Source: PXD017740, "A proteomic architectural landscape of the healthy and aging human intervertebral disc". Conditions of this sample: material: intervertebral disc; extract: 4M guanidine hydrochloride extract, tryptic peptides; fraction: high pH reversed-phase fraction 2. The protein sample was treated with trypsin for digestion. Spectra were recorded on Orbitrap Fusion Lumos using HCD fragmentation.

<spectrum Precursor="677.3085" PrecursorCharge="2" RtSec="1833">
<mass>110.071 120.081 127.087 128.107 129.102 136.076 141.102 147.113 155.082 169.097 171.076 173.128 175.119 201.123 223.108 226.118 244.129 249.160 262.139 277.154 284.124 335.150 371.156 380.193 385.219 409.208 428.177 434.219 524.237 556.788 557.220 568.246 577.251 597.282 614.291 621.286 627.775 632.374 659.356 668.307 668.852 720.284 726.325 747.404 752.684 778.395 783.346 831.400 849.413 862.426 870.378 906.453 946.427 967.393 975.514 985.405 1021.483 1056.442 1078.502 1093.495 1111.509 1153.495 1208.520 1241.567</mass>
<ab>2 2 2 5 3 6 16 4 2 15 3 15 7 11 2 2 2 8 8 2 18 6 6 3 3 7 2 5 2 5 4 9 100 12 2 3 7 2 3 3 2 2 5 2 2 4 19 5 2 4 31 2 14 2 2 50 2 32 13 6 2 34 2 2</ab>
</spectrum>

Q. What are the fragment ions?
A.
ion	m/z
y1 +R	175.119
y2 +C[Carbamidomethyl]	335.150
y3 +V	434.219
y4 +Y	597.282
y5 +E	726.325
y6 +G	783.346
y7 +S	870.378
y8 +D	985.405
y9 +A	1056.442
y10 +P	1153.495
y10++	577.251
y11++ +T	627.775
b2 +VT	201.123
y8-H2O	967.393
y10-H2O++	568.246
a2	173.128
precursor-H2O++	668.307
internal PA-CO	141.102
internal PA	169.097
internal PAD	284.124
internal PADS	371.156
internal PADSG	428.177
internal PADSGE	557.220
imm(Y)	136.076

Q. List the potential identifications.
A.
#1 VTPADSGEYVC[Carbamidomethyl]R, high, 99%

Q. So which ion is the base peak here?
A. It is y10++ at m/z 577.251: the last 10 residues (PADSGEYVCR), charge 2+.

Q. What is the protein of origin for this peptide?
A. Basement membrane-specific heparan sulfate proteoglycan core protein (HSPG2, P98160), residues 2493 to 2504.

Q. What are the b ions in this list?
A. b2.

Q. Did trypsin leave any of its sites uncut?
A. No, none.